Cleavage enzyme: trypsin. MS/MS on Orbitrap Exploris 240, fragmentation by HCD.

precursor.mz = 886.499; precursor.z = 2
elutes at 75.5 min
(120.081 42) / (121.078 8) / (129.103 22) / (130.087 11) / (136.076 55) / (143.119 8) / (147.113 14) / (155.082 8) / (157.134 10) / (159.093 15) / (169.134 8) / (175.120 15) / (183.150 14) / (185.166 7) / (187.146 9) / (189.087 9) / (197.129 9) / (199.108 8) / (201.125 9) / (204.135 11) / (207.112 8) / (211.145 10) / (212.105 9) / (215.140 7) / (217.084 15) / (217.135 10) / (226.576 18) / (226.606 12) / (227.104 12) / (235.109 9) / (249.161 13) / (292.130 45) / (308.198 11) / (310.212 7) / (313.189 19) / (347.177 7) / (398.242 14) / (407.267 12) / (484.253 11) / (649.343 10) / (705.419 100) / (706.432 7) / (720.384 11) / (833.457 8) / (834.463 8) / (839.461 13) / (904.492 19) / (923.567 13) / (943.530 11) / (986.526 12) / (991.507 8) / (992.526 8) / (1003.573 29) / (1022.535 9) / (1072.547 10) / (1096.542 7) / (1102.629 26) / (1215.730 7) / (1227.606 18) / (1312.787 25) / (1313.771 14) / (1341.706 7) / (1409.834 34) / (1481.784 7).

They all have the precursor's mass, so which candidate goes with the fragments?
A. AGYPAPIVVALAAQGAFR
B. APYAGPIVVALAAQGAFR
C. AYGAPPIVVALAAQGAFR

Candidate C. The matched b and y ions number 10 for A, 9 for B and 13 for C.

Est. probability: 99%
What each peak is: y14++ = 705.419 | imm Y = 136.076 | b3 = 292.130 | imm F = 120.081 | y14 = 1409.834 | y10 = 1003.573 | y11 = 1102.629 | y13 = 1312.787 | y9 = 904.492 | y1 = 175.120 | internal PI-CO = 183.150 | internal PPIV = 407.267 | y7 = 720.384 | internal PPI = 308.198 | y6 = 649.343 | internal PI = 211.145 | b2 = 235.109 | y8 M+1 = 834.463 | y8 = 833.457 | a2 = 207.112 | internal PIV = 310.212 | y12 = 1215.730